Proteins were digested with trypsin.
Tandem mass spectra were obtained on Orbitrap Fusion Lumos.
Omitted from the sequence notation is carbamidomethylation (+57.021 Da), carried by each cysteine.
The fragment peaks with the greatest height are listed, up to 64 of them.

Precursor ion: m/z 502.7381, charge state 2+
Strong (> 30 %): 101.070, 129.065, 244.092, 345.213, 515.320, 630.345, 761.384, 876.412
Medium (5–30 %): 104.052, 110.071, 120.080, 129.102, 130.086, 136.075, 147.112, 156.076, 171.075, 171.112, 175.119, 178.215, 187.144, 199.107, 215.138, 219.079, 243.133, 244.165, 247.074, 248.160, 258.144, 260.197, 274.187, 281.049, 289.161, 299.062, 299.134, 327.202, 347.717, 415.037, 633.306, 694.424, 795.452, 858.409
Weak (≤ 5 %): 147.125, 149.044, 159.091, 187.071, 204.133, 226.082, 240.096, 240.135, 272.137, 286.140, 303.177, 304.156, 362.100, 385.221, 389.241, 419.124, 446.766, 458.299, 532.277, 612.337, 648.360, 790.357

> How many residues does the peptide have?
Peptide length = 10 residues.

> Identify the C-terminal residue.
K, that is, lysine.

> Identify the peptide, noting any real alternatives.
* GADMN(+0.98)GLPTK (high, 99%)

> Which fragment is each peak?
m/z 101.070: a2
m/z 104.052: immonium M
m/z 129.065: b2
m/z 129.102: y1-18
m/z 130.086: y1-17
m/z 147.112: y1
m/z 171.112: int GL
m/z 187.071: int AD
m/z 199.107: int PT
m/z 219.079: int DM-28
m/z 226.082: b3-18
m/z 244.092: b3
m/z 247.074: int DM
m/z 248.160: y2
m/z 286.140: int N(+0.98)GL
m/z 327.202: y3-18
m/z 345.213: y3
m/z 362.100: int DMN(+0.98)
m/z 419.124: int DMN(+0.98)G
m/z 458.299: y4
m/z 515.320: y5
m/z 612.337: y6-18
m/z 630.345: y6
m/z 761.384: y7
m/z 858.409: y8-18
m/z 876.412: y8

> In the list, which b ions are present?
b2 and b3.

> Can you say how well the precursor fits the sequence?
Using the theoretical m/z of 502.7395, one obtains an error of -2.8 ppm.